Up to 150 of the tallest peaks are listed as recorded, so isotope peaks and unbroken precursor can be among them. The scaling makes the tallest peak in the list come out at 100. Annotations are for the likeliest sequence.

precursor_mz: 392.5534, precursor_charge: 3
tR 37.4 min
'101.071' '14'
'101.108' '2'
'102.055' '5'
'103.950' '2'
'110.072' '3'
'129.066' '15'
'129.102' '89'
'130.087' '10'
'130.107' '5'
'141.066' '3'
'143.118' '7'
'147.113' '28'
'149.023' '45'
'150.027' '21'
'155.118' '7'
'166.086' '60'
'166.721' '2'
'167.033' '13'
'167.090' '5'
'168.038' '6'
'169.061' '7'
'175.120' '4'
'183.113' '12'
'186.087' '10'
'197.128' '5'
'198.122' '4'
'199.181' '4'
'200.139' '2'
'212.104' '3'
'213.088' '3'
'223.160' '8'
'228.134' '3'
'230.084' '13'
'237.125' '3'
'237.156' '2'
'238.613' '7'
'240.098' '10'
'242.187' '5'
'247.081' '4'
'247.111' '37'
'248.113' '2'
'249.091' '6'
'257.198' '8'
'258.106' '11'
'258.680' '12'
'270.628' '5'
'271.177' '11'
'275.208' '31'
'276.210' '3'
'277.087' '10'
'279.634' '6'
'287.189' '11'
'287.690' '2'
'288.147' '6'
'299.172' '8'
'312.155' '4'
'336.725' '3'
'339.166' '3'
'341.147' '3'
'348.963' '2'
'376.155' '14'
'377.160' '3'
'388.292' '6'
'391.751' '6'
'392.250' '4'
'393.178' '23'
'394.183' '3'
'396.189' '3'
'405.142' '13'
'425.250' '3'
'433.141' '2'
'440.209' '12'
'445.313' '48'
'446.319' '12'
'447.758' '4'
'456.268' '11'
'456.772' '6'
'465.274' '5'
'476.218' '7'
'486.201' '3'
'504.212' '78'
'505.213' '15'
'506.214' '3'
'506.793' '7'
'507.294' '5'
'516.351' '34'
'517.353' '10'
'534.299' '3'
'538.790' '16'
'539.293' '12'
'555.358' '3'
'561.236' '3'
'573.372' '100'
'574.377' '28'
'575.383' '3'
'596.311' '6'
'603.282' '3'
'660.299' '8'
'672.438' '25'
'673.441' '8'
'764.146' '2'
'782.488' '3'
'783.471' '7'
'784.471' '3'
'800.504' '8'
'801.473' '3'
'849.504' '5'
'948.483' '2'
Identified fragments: 101.071 -> imm. Q | 101.108 -> imm. K | 102.055 -> imm. E | 129.066 -> int(GA) | 129.102 -> y1-H2O | 130.087 -> y1-NH3 | 130.107 -> y1-H2O isotope | 147.113 -> y1 | 183.113 -> b2-CH4SO | 186.087 -> int(GAG) | 200.139 -> int(QV-CO) | 223.160 -> y4^2+ | 228.134 -> int(QV) | 240.098 -> int(EQ-H2O) | 242.187 -> int(IK) | 247.111 -> b2 | 248.113 -> b2 isotope | 249.091 -> int(M[+15.9949]E-CO) | 257.198 -> y2-H2O | 258.106 -> int(EQ) | 258.680 -> y5^2+ | 275.208 -> y2 | 276.210 -> y2 isotope | 277.087 -> int(M[+15.9949]E) | 287.189 -> y6^2+ | 287.690 -> y6^2+ isotope | 299.172 -> int(GAGI) | 312.155 -> b3-CH4SO | 336.725 -> y7^2+ | 376.155 -> b3 | 377.160 -> b3 isotope | 388.292 -> y3 | 405.142 -> int(M[+15.9949]EQ) | 445.313 -> y4 | 446.319 -> y4 isotope | 456.268 -> y9-H2O^2+ | 456.772 -> y9-H2O^2+ isotope | 465.274 -> y9^2+ | 476.218 -> a4 | 486.201 -> b4-H2O | 504.212 -> b4 | 505.213 -> b4 isotope | 506.214 -> b4 2nd isotope | 506.793 -> y10-CH4SO^2+ | 507.294 -> y10-CH4SO^2+ isotope | 516.351 -> y5 | 517.353 -> y5 isotope | 538.790 -> y10^2+ | 539.293 -> y10^2+ isotope | 573.372 -> y6 | 574.377 -> y6 isotope | 575.383 -> y6 2nd isotope | 603.282 -> b5 | 660.299 -> b6 | 672.438 -> y7 | 673.441 -> y7 isotope | 783.471 -> y8-NH3 | 784.471 -> y8-NH3 isotope | 800.504 -> y8
What it could be:
1. VM[+15.9949]EQVGAGIKK [confident, 99%]
PTMs: oxidation on M2; Elemental formula: C50H90N14O16S; Theoretical neutral mass: 1174.6380 Da; Precursor mass error: +0.3 ppm; Cleavages seen: 10 of 10; Precursor neutral mass: 1174.638 Da; Residues whose order the peaks leave open: none

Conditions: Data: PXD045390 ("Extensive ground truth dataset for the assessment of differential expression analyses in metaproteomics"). Digestion was done with trypsin. Acquired on Orbitrap Exploris 480 with HCD.